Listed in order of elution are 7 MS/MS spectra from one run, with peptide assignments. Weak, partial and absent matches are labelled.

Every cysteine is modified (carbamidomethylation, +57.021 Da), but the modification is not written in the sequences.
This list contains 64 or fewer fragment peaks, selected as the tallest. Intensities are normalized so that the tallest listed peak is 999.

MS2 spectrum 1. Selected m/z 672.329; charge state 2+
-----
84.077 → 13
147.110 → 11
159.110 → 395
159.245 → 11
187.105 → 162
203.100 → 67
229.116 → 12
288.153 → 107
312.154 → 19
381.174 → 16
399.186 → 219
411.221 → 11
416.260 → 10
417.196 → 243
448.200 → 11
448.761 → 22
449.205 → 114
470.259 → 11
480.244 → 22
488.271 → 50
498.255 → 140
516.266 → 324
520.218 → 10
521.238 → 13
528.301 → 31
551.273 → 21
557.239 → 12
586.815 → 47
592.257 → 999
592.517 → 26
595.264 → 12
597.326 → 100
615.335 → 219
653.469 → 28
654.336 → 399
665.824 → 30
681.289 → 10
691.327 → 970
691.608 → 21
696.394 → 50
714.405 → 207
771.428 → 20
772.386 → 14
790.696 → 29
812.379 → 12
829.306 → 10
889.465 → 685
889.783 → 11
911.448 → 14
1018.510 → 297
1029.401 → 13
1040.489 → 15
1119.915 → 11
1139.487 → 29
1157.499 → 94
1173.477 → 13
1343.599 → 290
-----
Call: no peptide assigned

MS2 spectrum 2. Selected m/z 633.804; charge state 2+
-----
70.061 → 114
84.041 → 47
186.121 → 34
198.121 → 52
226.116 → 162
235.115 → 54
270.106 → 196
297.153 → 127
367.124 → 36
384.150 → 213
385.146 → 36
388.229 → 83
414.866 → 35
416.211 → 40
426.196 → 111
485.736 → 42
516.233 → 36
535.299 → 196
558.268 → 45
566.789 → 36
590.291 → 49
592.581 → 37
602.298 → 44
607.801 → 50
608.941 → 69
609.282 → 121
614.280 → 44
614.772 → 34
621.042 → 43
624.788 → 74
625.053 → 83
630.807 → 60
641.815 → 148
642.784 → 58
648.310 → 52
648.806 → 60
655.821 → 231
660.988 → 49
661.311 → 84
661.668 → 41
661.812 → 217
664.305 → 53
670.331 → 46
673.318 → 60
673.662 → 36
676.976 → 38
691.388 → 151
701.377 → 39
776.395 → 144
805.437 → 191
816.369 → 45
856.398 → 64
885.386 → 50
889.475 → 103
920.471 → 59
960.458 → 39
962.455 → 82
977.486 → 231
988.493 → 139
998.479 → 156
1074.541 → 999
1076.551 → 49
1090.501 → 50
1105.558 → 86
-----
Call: no confident match

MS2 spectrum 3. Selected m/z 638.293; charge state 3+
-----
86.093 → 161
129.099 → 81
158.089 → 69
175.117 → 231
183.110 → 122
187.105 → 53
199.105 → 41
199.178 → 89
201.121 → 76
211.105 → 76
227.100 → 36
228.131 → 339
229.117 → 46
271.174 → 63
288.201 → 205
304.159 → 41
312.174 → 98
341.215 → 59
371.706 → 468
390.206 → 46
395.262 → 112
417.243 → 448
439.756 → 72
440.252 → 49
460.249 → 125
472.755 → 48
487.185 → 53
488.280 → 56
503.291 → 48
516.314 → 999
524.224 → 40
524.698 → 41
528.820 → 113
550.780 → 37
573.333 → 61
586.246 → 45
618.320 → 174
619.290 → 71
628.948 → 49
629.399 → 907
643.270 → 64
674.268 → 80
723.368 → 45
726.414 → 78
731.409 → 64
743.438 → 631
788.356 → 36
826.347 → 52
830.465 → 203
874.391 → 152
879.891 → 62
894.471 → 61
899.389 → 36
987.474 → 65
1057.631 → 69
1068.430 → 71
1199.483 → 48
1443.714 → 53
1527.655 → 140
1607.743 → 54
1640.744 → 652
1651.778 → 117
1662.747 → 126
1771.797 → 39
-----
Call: no peptide assigned

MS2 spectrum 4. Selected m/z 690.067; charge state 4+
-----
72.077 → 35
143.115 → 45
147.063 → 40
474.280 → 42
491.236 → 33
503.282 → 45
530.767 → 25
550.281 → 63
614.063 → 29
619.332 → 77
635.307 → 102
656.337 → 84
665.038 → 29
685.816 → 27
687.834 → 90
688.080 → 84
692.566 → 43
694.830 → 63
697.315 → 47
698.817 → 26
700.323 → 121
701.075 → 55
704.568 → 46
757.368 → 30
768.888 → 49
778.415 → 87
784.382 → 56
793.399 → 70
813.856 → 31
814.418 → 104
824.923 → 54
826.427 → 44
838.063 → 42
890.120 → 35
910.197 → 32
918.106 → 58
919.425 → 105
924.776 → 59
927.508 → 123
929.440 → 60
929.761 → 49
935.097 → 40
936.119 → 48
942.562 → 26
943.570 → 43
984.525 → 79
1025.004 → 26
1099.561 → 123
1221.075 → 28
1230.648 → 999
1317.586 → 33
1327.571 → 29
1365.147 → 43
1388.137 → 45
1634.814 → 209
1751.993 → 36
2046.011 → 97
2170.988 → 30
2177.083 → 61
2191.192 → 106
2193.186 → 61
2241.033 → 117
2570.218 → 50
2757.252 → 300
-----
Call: unknown

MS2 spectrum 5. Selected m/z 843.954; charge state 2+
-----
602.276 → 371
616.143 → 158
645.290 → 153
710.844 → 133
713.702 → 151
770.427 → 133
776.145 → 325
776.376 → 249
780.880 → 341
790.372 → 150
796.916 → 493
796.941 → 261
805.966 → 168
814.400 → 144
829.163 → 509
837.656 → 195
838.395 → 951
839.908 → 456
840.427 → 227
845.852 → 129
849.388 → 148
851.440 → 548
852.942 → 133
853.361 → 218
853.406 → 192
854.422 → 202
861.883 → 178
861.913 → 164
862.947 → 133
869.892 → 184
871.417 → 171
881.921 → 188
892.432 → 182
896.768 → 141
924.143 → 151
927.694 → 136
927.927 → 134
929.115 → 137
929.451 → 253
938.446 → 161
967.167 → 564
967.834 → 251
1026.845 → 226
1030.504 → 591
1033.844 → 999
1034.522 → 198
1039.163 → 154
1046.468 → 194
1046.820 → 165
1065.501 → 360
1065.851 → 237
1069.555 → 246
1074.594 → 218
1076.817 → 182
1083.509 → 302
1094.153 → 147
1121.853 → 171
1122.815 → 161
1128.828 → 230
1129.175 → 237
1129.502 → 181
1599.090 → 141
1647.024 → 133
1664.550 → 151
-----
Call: KLAENGSNVVGVDKEK
Certainty: uncertain
Runners-up: none
Labelled peaks: 814.400 -> b8, 1069.555 -> b11, 1074.594 -> y10

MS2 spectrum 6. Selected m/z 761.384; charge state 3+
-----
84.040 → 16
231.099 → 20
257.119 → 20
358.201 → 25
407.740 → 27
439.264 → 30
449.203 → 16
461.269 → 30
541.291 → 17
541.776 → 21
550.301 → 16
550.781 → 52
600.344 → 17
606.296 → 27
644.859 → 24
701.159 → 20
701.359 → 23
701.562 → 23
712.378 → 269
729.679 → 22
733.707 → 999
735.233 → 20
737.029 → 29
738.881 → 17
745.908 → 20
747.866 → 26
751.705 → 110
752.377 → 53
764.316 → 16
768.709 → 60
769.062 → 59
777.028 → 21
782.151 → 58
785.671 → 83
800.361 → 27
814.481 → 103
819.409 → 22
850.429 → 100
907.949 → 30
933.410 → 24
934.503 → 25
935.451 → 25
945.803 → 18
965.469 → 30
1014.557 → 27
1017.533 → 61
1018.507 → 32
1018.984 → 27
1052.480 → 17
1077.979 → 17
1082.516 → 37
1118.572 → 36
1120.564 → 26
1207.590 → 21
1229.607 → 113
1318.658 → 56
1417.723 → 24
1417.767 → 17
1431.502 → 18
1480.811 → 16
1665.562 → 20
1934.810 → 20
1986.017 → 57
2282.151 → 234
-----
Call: GTITNIIFSQSGESSDAISNLK
Certainty: uncertain
Runners-up: none
Labelled peaks: 461.269 -> y4, 600.344 -> b6, 934.503 -> y9, 1120.564 -> y11, 1207.590 -> y12, 1417.723 -> b14-H2O

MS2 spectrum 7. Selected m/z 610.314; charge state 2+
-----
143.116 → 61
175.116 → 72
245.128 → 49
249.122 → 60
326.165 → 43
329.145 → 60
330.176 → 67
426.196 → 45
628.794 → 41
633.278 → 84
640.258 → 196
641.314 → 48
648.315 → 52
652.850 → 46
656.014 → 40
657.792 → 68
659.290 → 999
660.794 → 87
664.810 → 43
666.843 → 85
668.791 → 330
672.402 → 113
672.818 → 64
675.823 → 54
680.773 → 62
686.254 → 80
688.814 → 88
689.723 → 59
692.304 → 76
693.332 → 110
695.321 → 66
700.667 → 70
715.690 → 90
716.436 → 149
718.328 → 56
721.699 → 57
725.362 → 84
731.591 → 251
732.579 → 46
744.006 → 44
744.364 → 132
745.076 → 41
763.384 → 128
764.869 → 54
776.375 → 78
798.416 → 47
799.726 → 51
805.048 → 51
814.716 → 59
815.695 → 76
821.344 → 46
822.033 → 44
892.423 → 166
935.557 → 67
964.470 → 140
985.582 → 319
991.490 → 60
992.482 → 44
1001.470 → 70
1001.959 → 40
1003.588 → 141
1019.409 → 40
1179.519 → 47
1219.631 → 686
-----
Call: unidentified

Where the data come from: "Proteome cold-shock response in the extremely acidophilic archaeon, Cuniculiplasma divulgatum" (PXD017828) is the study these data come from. The origin of the sample is Cuniculiplasma divulgatum. The study asks how the acidophilic archaeon Cuniculiplasma divulgatum responds to a short cold shock. Triplicate exponential cultures grown at 37 °C were split; one half was placed at 0 °C for 3 h while the other half stayed at 37 °C, and intracellular proteomes were compared by label-free quantification. Experimental condition: strain: S5 (JCM 30642T); material: cells; medium: modified DSMZ medium 88. The peptides result from digestion with trypsin.